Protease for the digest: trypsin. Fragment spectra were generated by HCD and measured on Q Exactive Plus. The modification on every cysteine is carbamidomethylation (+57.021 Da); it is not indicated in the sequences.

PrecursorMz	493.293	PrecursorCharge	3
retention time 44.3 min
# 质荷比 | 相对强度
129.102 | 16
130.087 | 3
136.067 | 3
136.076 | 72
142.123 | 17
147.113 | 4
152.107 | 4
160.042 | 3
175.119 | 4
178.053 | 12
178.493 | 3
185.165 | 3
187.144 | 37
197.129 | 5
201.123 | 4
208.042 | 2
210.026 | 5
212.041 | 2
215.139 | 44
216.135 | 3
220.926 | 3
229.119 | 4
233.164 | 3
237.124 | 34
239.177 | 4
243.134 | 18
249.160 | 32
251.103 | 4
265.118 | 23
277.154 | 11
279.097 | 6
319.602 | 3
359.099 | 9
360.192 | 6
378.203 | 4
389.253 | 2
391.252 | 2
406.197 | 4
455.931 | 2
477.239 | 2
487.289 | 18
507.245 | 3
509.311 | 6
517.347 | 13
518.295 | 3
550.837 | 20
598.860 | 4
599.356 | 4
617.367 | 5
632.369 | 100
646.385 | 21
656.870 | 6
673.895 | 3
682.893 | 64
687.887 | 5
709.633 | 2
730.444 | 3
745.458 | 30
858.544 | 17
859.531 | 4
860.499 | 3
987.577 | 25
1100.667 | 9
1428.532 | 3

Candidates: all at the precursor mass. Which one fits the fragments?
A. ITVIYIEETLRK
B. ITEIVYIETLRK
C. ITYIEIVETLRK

Answer C: ITYIEIVETLRK. Matched b and y ions: 6 for A, 6 for B and 12 for C.

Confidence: 99%
What each peak is: [(129.102, "y1-H2O"), (130.087, "y1-NH3"), (136.076, "Y immonium"), (147.113, "y1"), (187.144, "a2"), (197.129, "b2-H2O"), (201.123, "int. VE-CO"), (215.139, "b2"), (229.119, "int. VE"), (237.124, "int. TY-CO"), (243.134, "int. IE"), (249.160, "int. YI-CO"), (265.118, "int. TY"), (277.154, "int. YI"), (360.192, "b3-H2O"), (378.203, "b3"), (406.197, "int. YIE"), (487.289, "precursor-H2O 3+"), (507.245, "int. TYIE"), (517.347, "y4"), (550.837, "y9 2+"), (632.369, "y10 2+"), (646.385, "y5"), (673.895, "y11-H2O 2+"), (682.893, "y11 2+"), (745.458, "y6"), (858.544, "y7"), (987.577, "y8"), (1100.667, "y9")]